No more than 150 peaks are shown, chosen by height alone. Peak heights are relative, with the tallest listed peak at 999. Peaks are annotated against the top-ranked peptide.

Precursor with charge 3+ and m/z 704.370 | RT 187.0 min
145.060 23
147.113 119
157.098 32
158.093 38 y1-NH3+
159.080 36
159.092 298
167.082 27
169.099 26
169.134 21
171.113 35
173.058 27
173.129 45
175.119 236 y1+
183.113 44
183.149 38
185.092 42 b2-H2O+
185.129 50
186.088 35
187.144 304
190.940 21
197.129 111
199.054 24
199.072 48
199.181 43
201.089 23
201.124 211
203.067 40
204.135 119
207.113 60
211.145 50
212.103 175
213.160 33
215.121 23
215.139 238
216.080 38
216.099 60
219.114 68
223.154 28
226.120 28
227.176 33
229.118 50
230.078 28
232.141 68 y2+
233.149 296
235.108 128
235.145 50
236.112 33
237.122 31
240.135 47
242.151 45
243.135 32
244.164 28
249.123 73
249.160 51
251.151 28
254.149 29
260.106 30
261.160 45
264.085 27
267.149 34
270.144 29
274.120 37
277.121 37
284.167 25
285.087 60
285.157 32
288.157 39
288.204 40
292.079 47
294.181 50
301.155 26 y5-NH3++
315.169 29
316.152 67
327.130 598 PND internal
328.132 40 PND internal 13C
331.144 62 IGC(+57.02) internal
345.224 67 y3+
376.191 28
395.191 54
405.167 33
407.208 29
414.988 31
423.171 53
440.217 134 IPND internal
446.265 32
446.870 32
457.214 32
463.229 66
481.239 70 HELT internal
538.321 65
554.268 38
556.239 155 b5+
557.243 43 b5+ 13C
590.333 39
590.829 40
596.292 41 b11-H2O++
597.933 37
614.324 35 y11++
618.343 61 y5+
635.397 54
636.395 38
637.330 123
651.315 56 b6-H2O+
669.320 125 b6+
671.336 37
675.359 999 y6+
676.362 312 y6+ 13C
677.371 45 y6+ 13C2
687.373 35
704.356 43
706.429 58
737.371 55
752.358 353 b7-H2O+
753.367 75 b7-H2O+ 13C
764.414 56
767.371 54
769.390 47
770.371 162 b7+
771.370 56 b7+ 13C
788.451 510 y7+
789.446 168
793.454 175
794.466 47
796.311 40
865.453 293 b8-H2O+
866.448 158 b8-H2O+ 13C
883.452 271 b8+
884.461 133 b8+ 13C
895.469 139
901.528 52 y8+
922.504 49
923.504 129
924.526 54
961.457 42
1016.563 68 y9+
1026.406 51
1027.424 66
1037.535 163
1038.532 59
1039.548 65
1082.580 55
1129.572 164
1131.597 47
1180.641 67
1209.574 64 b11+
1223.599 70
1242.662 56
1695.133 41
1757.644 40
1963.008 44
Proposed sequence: TTSHELTIPNDLIGC(+57.02)IIGR picked at isotope +1, probability 0.90
PTMs: carbamidomethylation on C15; Molecular formula: C90H152N26O30S; Monoisotopic mass: 2109.0888 Da; Protein's organism: Homo sapiens; Precursor neutral mass: 2110.088 Da (M+1 peak)
Probable co-eluting peptide: SDIYVC(+57.02)MISFAHNVAAQGK (3+, m/z 704.34): 147.113 [y1+], 203.067 [b2+], 204.135 [y2+], 316.152 [b3+], 895.469 [y9+], 1129.572 [y11+], 1242.662 [y12+]

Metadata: The sample comes from Homo sapiens. Experimental condition: material: colon mucosa biopsy (sigmoid); clinical group: ulcerative colitis (non-inflamed tissue); method: nanoLC C18, Q Exactive Plus, positive DDA, label-free. Fragmentation mode: HCD.